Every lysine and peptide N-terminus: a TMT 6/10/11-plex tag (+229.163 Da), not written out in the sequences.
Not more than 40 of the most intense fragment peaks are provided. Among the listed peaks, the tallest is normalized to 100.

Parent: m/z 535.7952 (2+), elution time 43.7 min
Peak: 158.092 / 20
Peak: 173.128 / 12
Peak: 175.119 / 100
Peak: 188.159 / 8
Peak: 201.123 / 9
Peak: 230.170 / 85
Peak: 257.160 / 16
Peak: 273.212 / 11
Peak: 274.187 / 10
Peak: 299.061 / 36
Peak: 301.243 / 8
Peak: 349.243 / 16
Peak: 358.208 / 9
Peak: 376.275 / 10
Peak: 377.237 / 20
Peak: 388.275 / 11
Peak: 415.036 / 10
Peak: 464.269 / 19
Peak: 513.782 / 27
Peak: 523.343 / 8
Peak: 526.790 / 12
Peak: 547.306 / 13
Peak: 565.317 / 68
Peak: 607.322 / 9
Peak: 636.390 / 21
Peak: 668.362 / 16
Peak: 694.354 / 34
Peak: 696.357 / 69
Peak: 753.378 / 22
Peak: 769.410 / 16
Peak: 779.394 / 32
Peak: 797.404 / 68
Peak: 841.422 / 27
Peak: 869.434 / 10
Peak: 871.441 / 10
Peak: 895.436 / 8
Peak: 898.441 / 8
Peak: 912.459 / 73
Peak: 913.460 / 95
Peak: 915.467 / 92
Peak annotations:
* 175.119 = y1
* 274.187 = y2
* 607.322 = y5
* 694.354 = y6
* 377.237 = b1
* 464.269 = b2
* 565.317 = b3
* 696.357 = b4
* 797.404 = b5
* 158.092 = y1-17
* 257.160 = y2-17
* 358.208 = y3-17
* 547.306 = b3-18
* 779.394 = b5-18
* 349.243 = a1
* 668.362 = a4
* 769.410 = a5
* 526.790 = p-18^2
* 173.128 = int TV-28
* 201.123 = int TV
* 230.170 = whole tag
Hits:
- FSTMTVR | 99%
Monoisotopic mass: 1069.5793 Da
Precursor mass error: -3.2 ppm
Protein's organism: Drosophila melanogaster
Precursor neutral mass: 1069.576 Da
Stretches of unproven order: none

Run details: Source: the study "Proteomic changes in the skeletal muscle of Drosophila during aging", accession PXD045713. Taxon: Drosophila melanogaster. Sample details: run type: fraction series; strain: w1118; material: thorax (skeletal muscle), male; mixed conditions: age 1 week and 8 weeks; fraction: 4. Peptides were generated by digestion with trypsin. Fragmentation was carried out by HCD, with Orbitrap Fusion as the instrument.